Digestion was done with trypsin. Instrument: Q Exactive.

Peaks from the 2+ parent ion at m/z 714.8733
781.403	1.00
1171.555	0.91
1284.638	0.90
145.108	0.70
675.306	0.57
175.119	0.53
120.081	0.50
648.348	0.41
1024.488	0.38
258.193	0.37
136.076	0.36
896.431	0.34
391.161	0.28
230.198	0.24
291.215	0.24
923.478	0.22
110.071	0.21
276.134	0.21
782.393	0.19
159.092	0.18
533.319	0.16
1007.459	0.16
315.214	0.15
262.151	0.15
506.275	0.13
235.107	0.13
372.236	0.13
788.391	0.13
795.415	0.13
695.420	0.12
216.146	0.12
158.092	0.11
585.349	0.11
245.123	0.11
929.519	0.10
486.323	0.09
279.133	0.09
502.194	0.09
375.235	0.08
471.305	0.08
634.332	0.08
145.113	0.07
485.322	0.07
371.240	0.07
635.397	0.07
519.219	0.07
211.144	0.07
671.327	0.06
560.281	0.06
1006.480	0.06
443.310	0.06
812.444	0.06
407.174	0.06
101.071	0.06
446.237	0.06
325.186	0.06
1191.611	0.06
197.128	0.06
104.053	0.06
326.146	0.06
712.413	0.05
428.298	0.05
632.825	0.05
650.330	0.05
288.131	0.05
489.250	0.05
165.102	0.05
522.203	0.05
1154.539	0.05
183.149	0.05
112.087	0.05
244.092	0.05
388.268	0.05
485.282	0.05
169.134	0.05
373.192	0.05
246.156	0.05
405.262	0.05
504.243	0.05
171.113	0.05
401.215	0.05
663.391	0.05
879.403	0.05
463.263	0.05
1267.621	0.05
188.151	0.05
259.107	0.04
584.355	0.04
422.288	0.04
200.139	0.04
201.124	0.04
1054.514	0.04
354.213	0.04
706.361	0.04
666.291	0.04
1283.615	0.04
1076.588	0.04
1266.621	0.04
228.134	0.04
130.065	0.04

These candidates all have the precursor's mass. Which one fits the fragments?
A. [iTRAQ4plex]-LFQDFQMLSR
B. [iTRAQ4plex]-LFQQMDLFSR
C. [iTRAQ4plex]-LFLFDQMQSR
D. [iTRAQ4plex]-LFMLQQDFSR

The answer is A, [iTRAQ4plex]-LFQDFQMLSR. b and y ions matched to peaks: 16 for A, 8 for B, 6 for C and 6 for D.

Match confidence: confident, 99%
Labelled peaks:
101.071 → immonium Q
104.053 → immonium M
112.087 → immonium R-NH3
120.081 → immonium F
145.108 → intact tag
158.092 → y(1)-NH3
175.119 → y(1)
201.124 → int LS
230.198 → a(1)
244.092 → int QD
245.123 → y(2)-NH3
258.193 → b(1)
262.151 → y(2)
276.134 → int FQ
373.192 → int QML
375.235 → y(3)
391.161 → int FQD
405.262 → b(2)
407.174 → int FQM
489.250 → y(4)-NH3
506.275 → y(4)
519.219 → int QDFQ
522.203 → int DFQM
533.319 → b(3)
634.332 → y(5)
648.348 → b(4)
706.361 → parent-NH3^2
781.403 → y(6)
795.415 → b(5)
879.403 → y(7)-NH3
896.431 → y(7)
923.478 → b(6)
1006.480 → y(8)-H2O
1007.459 → y(8)-NH3
1024.488 → y(8)
1054.514 → b(7)
1154.539 → y(9)-NH3
1171.555 → y(9)